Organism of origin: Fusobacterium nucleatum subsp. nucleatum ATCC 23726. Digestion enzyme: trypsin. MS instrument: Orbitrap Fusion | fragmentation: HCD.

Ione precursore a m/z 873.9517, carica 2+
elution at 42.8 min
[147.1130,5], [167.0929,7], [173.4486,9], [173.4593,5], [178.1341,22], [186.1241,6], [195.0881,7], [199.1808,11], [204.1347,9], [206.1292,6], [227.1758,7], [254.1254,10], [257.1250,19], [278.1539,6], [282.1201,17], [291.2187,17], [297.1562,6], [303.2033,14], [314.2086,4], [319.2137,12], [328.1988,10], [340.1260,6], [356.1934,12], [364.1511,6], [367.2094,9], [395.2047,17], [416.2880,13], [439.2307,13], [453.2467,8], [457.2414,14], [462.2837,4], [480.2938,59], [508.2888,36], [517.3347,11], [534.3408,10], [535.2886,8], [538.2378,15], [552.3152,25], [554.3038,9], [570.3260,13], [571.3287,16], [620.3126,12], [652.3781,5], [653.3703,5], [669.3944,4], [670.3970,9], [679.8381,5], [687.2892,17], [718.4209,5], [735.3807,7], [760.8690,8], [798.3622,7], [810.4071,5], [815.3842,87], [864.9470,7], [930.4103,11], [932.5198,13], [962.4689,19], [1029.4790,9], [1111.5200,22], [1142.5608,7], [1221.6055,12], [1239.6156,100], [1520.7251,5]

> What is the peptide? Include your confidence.
* ILSGHPLVDHREDMK | 0.99

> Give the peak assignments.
[(147.1130, "y1"), (278.1539, "y2"), (815.3842, "y6"), (930.4103, "y7"), (1029.4790, "y8"), (1142.5608, "y9"), (1239.6156, "y10"), (620.3126, "y10^2"), (1520.7251, "y13"), (760.8690, "y13^2"), (227.1758, "b2"), (314.2086, "b3"), (508.2888, "b5"), (718.4209, "b7"), (932.5198, "b9"), (535.2886, "b10^2"), (735.3807, "b13^2"), (798.3622, "y6-NH3"), (1221.6055, "y10-H2O"), (679.8381, "y11-H2O^2"), (199.1808, "a2"), (480.2938, "a5"), (864.9470, "precursor-H2O^2"), (167.0929, "int. GH-CO"), (195.0881, "int. GH"), (282.1201, "int. SGH"), (395.2047, "int. LSGH"), (538.2378, "int. DHRE")]